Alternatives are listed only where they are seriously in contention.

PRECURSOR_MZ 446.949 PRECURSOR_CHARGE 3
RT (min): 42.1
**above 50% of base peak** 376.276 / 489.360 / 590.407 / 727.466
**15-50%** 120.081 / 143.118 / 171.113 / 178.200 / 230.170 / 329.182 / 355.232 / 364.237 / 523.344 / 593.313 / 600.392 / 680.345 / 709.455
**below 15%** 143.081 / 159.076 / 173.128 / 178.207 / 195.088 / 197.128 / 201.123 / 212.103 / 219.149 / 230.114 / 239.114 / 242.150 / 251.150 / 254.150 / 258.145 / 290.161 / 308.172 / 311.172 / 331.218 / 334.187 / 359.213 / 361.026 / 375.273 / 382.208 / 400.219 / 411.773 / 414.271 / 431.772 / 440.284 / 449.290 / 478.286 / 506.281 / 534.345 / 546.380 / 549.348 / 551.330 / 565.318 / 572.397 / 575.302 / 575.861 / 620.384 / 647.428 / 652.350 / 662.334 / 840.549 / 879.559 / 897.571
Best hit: VAASLGIHTIK(tmt)
Reliability: firm
Alternatives: none
Mods: a TMT 6/10/11-plex tag on K11; Theoretical neutral mass: 1337.8234 Da; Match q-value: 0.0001; Observed mass: 1337.825 Da
Assigned peaks: 143.081 = int. AA, 143.118 = a2, 159.076 = int. AS, 171.113 = b2, 173.128 = int. SL-CO, 201.123 = int. SL, 212.103 = int. AAS-H2O, 230.114 = int. AAS, 230.170 = cleaved tag, 239.114 = int. HT, 242.150 = b3, 251.150 = int. IH, 258.145 = int. SLG, 308.172 = int. GIH, 311.172 = b4-H2O, 329.182 = b4, 355.232 = y4-H2O^2+, 364.237 = y4^2+, 376.276 = y1, 411.773 = y5-H2O^2+, 440.284 = y6-H2O^2+, 449.290 = y6^2+, 489.360 = y2, 549.348 = y8^2+, 572.397 = y3-H2O, 575.861 = y9-H2O^2+, 590.407 = y3, 620.384 = y10^2+, 709.455 = y4-H2O, 727.466 = y4, 840.549 = y5, 879.559 = y6-H2O, 897.571 = y6

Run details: The sample was sourced from Mus musculus. The sample: run type: fraction series; material: liver; genotype: Hlcs floxed; time: 24 h fasted; tmt mix: eGFP-injected control and iCre-injected Hlcs liver knockout; fraction: 6. Enzyme: trypsin. The instrument was Orbitrap Fusion Lumos, and the fragmentation method was HCD.